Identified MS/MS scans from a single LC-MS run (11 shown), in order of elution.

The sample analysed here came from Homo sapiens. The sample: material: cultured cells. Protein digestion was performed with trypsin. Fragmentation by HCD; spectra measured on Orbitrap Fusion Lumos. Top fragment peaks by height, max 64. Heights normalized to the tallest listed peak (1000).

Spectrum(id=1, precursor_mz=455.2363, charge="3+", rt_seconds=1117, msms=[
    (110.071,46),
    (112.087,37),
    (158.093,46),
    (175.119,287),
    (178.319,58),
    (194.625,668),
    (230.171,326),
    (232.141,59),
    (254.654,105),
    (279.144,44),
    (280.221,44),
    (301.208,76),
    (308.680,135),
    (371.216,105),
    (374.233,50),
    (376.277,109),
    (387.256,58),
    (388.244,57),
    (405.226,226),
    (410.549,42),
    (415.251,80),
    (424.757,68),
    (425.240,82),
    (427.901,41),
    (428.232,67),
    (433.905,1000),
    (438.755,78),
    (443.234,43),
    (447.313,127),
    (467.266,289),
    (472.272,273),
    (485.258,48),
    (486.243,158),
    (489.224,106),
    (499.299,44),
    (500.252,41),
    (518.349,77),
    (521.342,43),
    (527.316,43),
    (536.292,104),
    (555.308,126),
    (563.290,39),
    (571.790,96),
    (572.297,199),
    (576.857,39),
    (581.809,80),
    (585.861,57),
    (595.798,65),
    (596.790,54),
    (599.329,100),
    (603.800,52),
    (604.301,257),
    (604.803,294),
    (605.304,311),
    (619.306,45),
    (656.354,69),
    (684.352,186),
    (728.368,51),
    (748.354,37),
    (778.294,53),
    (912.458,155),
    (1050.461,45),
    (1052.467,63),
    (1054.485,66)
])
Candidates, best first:
- (tmt)-ANGM(ox)ELDGRR - 99%
Modifications: a TMT 6/10/11-plex tag on the N-terminus and oxidation on M4 | Calculated mass: 1362.6877 Da | Cleavages seen: 7 of 9
Explained peaks:
175.119  y1 +R
388.244  y3 +GR
194.625  y3(2+)
308.680  y5(2+) +LD
301.208  b1 +(tmt)-A
415.251  b2 +N
472.272  b3 +G
619.306  b4 +M(ox)
748.354  b5 +E
158.093  y1-NH3
371.216  y3-NH3
485.258  y4-H2O
486.243  y4-NH3
599.329  y5-NH3
728.368  y6-NH3
555.308  b4-CH4SO
684.352  b5-CH4SO
912.458  b7-CH4SO
387.256  a2
433.905  prec-CH4SO(3+)
112.087  imm R-NH3
230.171  cleaved tag

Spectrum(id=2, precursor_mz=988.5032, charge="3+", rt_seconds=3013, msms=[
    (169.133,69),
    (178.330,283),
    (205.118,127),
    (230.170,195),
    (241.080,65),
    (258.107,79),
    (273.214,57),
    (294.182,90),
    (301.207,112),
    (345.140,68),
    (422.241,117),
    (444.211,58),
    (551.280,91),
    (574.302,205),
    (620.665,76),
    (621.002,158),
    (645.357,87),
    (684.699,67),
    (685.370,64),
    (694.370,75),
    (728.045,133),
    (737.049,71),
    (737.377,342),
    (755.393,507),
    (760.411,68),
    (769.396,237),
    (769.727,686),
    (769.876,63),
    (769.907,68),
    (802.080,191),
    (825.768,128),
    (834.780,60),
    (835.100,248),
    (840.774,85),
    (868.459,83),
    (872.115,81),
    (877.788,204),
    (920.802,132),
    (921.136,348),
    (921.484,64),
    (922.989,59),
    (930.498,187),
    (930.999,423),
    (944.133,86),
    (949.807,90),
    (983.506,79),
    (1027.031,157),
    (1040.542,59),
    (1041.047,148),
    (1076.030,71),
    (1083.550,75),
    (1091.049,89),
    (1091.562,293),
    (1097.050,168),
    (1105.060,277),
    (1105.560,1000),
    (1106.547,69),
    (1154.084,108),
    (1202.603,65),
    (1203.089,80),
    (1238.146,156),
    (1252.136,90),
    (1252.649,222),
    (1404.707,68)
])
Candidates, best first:
- (tmt)-ATGDETGAK(tmt)VERADGYEPPVQESV - 90%
Modifications: a TMT 6/10/11-plex tag on the N-terminus and a TMT 6/10/11-plex tag on K9 | Calculated mass: 2962.4926 Da | Cleavages seen: 7 of 23
Explained peaks:
205.118  y2 +SV
755.393  y7
301.207  b1 +(tmt)-A
574.302  b4 +TGD
645.357  b9(2+)
930.498  b14(2+)
1040.542  b16(2+) +GY
1105.060  b17(2+) +E
444.211  y4-H2O
737.377  y7-H2O
921.484  b14-H2O(2+)
273.214  a1
294.182  internal PPV
345.140  internal QES
422.241  internal PPVQ
551.280  internal PPVQE
230.170  cleaved tag

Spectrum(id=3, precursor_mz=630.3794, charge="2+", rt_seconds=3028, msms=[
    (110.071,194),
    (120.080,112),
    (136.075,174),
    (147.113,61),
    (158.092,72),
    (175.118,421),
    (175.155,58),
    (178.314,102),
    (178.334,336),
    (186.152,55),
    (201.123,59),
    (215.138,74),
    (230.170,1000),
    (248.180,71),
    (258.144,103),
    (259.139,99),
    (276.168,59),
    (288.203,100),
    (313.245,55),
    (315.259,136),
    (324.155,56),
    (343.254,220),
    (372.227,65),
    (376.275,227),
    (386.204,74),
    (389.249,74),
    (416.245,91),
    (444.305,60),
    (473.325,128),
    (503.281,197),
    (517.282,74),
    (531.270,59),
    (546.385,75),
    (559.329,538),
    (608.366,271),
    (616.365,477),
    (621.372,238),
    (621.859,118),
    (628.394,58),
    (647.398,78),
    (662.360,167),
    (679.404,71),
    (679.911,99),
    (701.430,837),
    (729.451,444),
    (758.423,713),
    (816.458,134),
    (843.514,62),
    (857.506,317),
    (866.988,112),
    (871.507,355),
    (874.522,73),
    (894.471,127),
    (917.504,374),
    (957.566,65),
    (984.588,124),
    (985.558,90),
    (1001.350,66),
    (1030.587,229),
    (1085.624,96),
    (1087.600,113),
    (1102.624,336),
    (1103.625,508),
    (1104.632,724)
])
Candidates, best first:
- (tmt)-LTDAQILTR - 99%
Modifications: a TMT 6/10/11-plex tag on the N-terminus | Calculated mass: 1258.7448 Da | Cleavages seen: 7 of 8
Explained peaks:
175.118  y1 +R
276.168  y2 +T
389.249  y3 +L
701.430  y6 +AQI
816.458  y7 +D
917.504  y8 +T
343.254  b1 +(tmt)-L
444.305  b2 +T
559.329  b3 +D
758.423  b5 +AQ
871.507  b6 +I
984.588  b7 +L
158.092  y1-NH3
259.139  y2-NH3
372.227  y3-NH3
315.259  a1
843.514  a6
621.372  prec-H2O(2+)
621.859  prec-NH3(2+)
230.170  cleaved tag

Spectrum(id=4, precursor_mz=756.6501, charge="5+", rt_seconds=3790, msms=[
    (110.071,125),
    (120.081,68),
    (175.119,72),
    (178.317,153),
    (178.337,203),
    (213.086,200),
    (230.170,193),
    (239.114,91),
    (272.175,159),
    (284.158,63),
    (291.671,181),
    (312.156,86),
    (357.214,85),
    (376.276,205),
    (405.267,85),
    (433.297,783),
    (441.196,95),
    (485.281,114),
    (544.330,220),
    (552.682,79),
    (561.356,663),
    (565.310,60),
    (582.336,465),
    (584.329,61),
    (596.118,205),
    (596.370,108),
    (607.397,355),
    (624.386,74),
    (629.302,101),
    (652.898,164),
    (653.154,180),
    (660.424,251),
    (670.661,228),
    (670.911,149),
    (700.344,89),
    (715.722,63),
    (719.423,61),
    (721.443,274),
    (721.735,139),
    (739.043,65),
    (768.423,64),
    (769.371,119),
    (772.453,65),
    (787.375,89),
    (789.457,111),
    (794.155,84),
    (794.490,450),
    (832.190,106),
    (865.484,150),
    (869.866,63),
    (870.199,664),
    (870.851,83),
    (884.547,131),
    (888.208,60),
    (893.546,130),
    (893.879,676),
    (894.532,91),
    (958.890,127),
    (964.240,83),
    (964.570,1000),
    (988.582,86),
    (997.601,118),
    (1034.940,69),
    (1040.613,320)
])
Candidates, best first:
- (tmt)-GK(tmt)K(tmt)PDIDITGPK(tmt)VDINAPDVEVQGK(tmt) - 99%
Modifications: a TMT 6/10/11-plex tag on the N-terminus, a TMT 6/10/11-plex tag on K2, a TMT 6/10/11-plex tag on K3, a TMT 6/10/11-plex tag on K12 and a TMT 6/10/11-plex tag on K25 | Calculated mass: 3778.2219 Da | Cleavages seen: 12 of 24
Explained peaks:
376.276  y1 +K(tmt)
433.297  y2 +G
561.356  y3 +Q
660.424  y4 +V
607.397  b5(2+)
405.267  b5(3+)
552.682  b9(3+)
794.490  b14(3+)
832.190  b15(3+) +I
870.199  b16(3+) +N
893.879  b17(3+) +A
964.570  b19(3+) +PD
997.601  b20(3+) +V
1040.613  b21(3+) +E
544.330  y3-NH3
213.086  internal PD
312.156  internal PDV
441.196  internal PDID
230.170  cleaved tag

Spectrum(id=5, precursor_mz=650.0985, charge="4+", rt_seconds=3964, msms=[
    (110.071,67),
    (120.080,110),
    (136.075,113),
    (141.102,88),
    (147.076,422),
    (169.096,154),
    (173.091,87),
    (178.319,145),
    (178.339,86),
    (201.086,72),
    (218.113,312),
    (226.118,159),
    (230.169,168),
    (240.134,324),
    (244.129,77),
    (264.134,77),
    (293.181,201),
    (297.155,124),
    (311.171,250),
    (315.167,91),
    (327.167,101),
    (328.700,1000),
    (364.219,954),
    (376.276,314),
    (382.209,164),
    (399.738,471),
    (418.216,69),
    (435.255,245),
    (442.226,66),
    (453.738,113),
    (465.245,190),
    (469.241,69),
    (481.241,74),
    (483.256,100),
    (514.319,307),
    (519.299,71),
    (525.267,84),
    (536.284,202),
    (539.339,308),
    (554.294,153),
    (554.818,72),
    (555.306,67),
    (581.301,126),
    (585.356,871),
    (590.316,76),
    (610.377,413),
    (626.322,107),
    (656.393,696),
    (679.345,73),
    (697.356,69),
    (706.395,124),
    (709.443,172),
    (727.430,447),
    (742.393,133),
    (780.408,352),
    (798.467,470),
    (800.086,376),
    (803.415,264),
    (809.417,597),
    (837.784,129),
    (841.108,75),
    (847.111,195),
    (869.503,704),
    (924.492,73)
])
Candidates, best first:
- (tmt)-AAAAAAAAAPAAAATAPTTAATTAATAAQ - 90%
Modifications: a TMT 6/10/11-plex tag on the N-terminus | Calculated mass: 2596.3659 Da | Cleavages seen: 8 of 28
Explained peaks:
147.076  y1 +Q
218.113  y2 +A
514.319  b4
585.356  b5 +A
656.393  b6 +A
727.430  b7 +A
798.467  b8 +A
869.503  b9 +A
201.086  y2-NH3
226.118  internal AAT-H2O
240.134  internal AAP
244.129  internal AAT
311.171  internal AAAP
315.167  internal AAAT
382.209  internal PAAAA
442.226  internal PTTAA
483.256  internal PAAAAT
230.169  cleaved tag

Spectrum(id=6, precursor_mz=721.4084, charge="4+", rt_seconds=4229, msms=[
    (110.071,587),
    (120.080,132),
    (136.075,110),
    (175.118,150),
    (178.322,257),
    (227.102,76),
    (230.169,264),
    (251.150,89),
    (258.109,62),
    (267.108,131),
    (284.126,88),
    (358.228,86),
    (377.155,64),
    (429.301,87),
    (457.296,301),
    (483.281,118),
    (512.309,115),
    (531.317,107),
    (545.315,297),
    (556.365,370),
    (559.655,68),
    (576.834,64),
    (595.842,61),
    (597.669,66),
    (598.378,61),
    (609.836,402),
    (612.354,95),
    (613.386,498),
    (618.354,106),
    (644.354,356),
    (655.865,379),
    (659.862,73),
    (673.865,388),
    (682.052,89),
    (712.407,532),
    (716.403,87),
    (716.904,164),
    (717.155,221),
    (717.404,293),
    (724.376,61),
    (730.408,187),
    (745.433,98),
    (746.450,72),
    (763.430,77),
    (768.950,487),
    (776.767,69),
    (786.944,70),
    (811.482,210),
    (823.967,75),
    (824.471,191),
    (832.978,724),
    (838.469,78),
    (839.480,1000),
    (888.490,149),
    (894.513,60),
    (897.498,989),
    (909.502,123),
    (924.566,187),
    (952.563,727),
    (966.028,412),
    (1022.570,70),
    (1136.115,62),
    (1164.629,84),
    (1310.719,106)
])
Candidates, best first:
- (tmt)-AGVVGPELHEQLLSAEK(tmt)AVTGYR - 99%
Modifications: a TMT 6/10/11-plex tag on the N-terminus and a TMT 6/10/11-plex tag on K17 | Calculated mass: 2881.6067 Da | Cleavages seen: 16 of 22
Explained peaks:
175.118  y1 +R
512.309  y7(2+)
576.834  y8(2+) +E
612.354  y9(2+) +A
1310.719  y10 +S
655.865  y10(2+)
712.407  y11(2+) +L
768.950  y12(2+) +L
832.978  y13(2+) +Q
897.498  y14(2+) +E
966.028  y15(2+) +H
644.354  y15(3+)
1022.570  y16(2+) +L
682.052  y16(3+)
358.228  b2 +(tmt)-AG
457.296  b3 +V
556.365  b4 +V
613.386  b5 +G
839.480  b7 +PE
952.563  b8 +L
545.315  b9(2+) +H
609.836  b10(2+) +E
673.865  b11(2+) +Q
730.408  b12(2+) +L
786.944  b13(2+) +L
763.430  b18(3+)
823.967  y13-H2O(2+)
824.471  y13-NH3(2+)
888.490  y14-H2O(2+)
429.301  a3
811.482  a7
924.566  a8
716.904  prec-H2O(4+)
717.155  prec-NH3(4+)
227.102  internal PE
251.150  internal LH
258.109  internal EQ
267.108  internal HE
284.126  internal GPE
110.071  imm H
136.075  imm Y
230.169  cleaved tag
717.404  prec-NH3(4+) iso1

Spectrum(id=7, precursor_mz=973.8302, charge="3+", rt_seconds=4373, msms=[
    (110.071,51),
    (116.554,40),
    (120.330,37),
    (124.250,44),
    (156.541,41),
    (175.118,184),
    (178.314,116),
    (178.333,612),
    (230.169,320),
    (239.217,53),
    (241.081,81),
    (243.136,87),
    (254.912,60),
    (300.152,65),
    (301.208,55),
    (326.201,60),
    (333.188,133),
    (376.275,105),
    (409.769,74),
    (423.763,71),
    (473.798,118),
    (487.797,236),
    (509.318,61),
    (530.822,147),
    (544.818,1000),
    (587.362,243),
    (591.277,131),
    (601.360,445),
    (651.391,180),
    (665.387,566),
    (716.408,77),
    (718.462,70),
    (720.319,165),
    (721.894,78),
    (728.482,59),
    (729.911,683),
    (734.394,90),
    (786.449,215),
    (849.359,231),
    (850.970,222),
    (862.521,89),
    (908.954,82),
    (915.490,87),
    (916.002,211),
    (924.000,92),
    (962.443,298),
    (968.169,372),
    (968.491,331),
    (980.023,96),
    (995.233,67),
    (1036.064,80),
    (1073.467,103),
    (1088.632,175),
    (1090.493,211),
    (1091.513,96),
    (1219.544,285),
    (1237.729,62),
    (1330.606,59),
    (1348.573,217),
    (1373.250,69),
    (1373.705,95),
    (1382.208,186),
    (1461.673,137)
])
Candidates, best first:
- (tmt)-K(tmt)MQQNIQELEEQLEEEESAR - 99%
Modifications: a TMT 6/10/11-plex tag on the N-terminus and a TMT 6/10/11-plex tag on K1 | Calculated mass: 2918.4697 Da | Cleavages seen: 16 of 19
Explained peaks:
175.118  y1 +R
333.188  y3 +SA
591.277  y5 +EE
720.319  y6 +E
849.359  y7 +E
962.443  y8 +L
1090.493  y9 +Q
1219.544  y10 +E
1348.573  y11 +E
1461.673  y12 +L
718.462  b2 +(tmt)-K(tmt)M
423.763  b3(2+) +Q
487.797  b4(2+) +Q
1088.632  b5 +N
544.818  b5(2+)
601.360  b6(2+) +I
665.387  b7(2+) +Q
729.911  b8(2+) +E
786.449  b9(2+) +L
850.970  b10(2+) +E
915.490  b11(2+) +E
1036.064  b13(2+) +QL
1073.467  y9-NH3
968.169  prec-NH3(3+)
243.136  internal EL
230.169  cleaved tag

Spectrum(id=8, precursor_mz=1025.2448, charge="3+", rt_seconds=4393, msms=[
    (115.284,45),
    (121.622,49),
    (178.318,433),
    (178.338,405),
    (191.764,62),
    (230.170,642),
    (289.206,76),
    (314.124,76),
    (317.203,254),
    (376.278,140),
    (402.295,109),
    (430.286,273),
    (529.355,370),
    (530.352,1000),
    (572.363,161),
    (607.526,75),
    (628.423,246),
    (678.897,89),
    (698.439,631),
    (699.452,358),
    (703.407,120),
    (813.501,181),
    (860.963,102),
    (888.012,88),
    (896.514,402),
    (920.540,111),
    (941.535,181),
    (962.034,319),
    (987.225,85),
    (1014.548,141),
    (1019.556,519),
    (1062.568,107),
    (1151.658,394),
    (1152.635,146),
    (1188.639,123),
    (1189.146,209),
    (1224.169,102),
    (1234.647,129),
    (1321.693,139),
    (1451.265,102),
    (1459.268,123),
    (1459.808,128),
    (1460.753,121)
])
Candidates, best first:
- (tmt)-SIVVANYEESIK(tmt)MPINEPAPGK(tmt) - 99%
Modifications: a TMT 6/10/11-plex tag on the N-terminus, a TMT 6/10/11-plex tag on K12 and a TMT 6/10/11-plex tag on K22 | Calculated mass: 3072.7138 Da | Cleavages seen: 14 of 21
Explained peaks:
376.278  y1 +K(tmt)
530.352  y3 +PG
698.439  y5 +PA
941.535  y7 +NE
1151.658  y9 +PI
920.540  y13(2+)
317.203  b1 +(tmt)-S
430.286  b2 +I
529.355  b3 +V
628.423  b4 +V
699.452  b5 +A
813.501  b6 +N
1234.647  b9 +YEE
1321.693  b10 +S
896.514  b12(2+) +IK(tmt)
962.034  b13(2+) +M
1188.639  b17(2+)
888.012  b12-NH3(2+)
289.206  a1
402.295  a2
1019.556  prec-NH3(3+)
230.170  cleaved tag
1189.146  b17(2+) iso1

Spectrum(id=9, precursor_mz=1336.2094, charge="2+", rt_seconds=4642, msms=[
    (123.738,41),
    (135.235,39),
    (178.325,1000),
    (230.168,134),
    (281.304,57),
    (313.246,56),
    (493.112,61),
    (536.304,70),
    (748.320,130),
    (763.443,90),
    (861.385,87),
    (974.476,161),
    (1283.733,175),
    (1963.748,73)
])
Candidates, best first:
- (tmt)-C(cam)DENILWLDYK(tmt)NIC(cam)K(tmt) - 90%
Modifications: a TMT 6/10/11-plex tag on the N-terminus, carbamidomethylation on C1, a TMT 6/10/11-plex tag on K11, carbamidomethylation on C14 and a TMT 6/10/11-plex tag on K15 | Calculated mass: 2670.4118 Da | Cleavages seen: 6 of 14
Explained peaks:
536.304  y2 +C(cam)K(tmt)
763.443  y4 +NI
1283.733  y6 +YK(tmt)
748.320  b4
861.385  b5 +I
974.476  b6 +L
230.168  cleaved tag

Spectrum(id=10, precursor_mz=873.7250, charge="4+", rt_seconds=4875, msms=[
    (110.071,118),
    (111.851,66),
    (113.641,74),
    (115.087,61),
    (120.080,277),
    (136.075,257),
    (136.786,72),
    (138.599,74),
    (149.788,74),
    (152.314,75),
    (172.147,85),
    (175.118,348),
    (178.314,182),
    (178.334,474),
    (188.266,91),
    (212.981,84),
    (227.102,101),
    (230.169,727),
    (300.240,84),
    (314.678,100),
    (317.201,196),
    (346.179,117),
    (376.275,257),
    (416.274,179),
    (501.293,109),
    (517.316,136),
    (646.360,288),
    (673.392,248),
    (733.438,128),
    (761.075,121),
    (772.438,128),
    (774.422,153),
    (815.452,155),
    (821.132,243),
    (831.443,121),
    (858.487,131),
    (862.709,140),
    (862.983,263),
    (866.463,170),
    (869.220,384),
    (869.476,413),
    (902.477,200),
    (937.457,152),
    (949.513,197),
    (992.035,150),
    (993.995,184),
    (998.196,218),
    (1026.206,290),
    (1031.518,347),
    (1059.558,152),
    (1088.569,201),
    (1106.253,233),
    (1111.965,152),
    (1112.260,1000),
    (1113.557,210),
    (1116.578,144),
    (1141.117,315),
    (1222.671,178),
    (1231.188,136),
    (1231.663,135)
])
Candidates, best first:
- (tmt)-SVTEQGAELSNEERNLLSVAYK(tmt)NVVGAR - 90%
Modifications: a TMT 6/10/11-plex tag on the N-terminus and a TMT 6/10/11-plex tag on K22 | Calculated mass: 3490.8786 Da | Cleavages seen: 12 of 27
Explained peaks:
175.118  y1 +R
673.392  y16(3+)
1231.188  y20(2+)
821.132  y20(3+)
949.513  y24(3+)
1026.206  y26(3+) +TE
317.201  b1 +(tmt)-S
416.274  b2 +V
517.316  b3 +T
646.360  b4 +E
774.422  b5 +Q
831.443  b6 +G
902.477  b7 +A
1031.518  b8 +E
937.457  b15(2+)
993.995  b16(2+) +L
1222.671  y20-NH3(2+)
869.220  prec-H2O(4+)
869.476  prec-NH3(4+)
136.075  imm Y
230.169  cleaved tag

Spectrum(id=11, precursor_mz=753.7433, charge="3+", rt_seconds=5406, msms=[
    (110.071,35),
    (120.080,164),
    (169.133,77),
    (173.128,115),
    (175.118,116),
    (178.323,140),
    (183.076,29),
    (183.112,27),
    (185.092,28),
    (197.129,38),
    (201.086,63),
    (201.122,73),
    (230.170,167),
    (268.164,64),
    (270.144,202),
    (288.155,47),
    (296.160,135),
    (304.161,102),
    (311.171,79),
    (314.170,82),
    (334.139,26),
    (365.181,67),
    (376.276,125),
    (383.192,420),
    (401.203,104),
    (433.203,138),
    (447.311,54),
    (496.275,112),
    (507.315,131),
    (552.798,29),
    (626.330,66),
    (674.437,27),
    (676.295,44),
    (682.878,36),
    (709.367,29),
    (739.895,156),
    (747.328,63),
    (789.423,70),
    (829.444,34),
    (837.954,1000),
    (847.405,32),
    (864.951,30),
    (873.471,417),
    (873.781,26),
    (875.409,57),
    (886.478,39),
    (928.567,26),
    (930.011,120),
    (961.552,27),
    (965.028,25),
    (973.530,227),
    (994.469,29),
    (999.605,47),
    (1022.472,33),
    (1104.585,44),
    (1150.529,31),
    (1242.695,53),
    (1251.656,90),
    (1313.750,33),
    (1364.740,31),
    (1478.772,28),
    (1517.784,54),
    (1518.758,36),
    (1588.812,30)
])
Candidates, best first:
- (ac)-ASLSLAPVNIFK(tmt)AGADEER - 99%
Modifications: acetylation on the N-terminus and a TMT 6/10/11-plex tag on K12 | Calculated mass: 2258.2110 Da | Cleavages seen: 15 of 18
Explained peaks:
175.118  y1 +R
304.161  y2 +E
433.203  y3 +E
676.295  y6 +GAD
747.328  y7 +A
1104.585  y8 +K(tmt)
552.798  y8(2+)
1251.656  y9 +F
626.330  y9(2+)
1364.740  y10 +I
682.878  y10(2+)
1478.772  y11 +N
739.895  y11(2+)
789.423  y12(2+) +V
837.954  y13(2+) +P
873.471  y14(2+) +A
930.011  y15(2+) +L
973.530  y16(2+) +S
201.086  b2 +(ac)-AS
314.170  b3 +L
401.203  b4 +S
829.444  y13-NH3(2+)
864.951  y14-NH3(2+)
965.028  y16-NH3(2+)
183.076  b2-H2O
296.160  b3-H2O
383.192  b4-H2O
496.275  b5-H2O
169.133  internal PV-CO
173.128  internal SL-CO
183.112  internal SL-H2O
197.129  internal PV
201.122  internal SL
268.164  internal APV
270.144  internal SLS-H2O
288.155  internal SLS
311.171  internal PVN
120.080  imm F
230.170  cleaved tag